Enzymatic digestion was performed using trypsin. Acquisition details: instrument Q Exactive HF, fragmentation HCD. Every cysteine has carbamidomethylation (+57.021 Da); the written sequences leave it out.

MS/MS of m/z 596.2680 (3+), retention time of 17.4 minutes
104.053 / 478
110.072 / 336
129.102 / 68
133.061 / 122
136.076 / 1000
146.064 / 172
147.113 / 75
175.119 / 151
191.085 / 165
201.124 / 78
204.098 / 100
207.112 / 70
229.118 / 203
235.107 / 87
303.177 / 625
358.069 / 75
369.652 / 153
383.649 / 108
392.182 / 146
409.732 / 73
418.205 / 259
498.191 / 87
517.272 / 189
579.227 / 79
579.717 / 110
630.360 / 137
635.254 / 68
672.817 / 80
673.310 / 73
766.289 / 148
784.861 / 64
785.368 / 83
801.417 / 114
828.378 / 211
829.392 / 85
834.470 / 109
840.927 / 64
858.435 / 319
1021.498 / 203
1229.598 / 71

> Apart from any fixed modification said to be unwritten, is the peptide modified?
No, nothing to report.

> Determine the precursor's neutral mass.
1785.782 Da, found by subtracting 1.00728 from the m/z and multiplying the difference by 3.

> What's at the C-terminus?
Residue: arginine (R).

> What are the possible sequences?
MSSHDAHYGGNLVDGAR, 99%

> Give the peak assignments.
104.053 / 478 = immonium M
110.072 / 336 = immonium H
129.102 / 68 = ?
133.061 / 122 = ?
136.076 / 1000 = immonium Y
146.064 / 172 = ?
147.113 / 75 = ?
175.119 / 151 = y1
191.085 / 165 = a2
201.124 / 78 = ?
204.098 / 100 = ?
207.112 / 70 = ?
229.118 / 203 = ?
235.107 / 87 = ?
303.177 / 625 = y3
358.069 / 75 = ?
369.652 / 153 = ?
383.649 / 108 = b7++
392.182 / 146 = ?
409.732 / 73 = ?
418.205 / 259 = y4
498.191 / 87 = ?
517.272 / 189 = y5
579.227 / 79 = b11++
579.717 / 110 = ?
630.360 / 137 = y6
635.254 / 68 = ?
672.817 / 80 = y13++
673.310 / 73 = ?
766.289 / 148 = b7
784.861 / 64 = y15++
785.368 / 83 = y15++ 13C
801.417 / 114 = y8
828.378 / 211 = y16++
829.392 / 85 = ?
834.470 / 109 = ?
840.927 / 64 = ?
858.435 / 319 = y9
1021.498 / 203 = y10
1229.598 / 71 = y12

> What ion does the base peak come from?
The ion at m/z 136.076 is immonium Y, corresponding to the immonium ion of tyrosine.

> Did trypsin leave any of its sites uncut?
Missed cleavages: none.

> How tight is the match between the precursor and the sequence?
m/z (calc) = 596.2690; error = -1.7 ppm.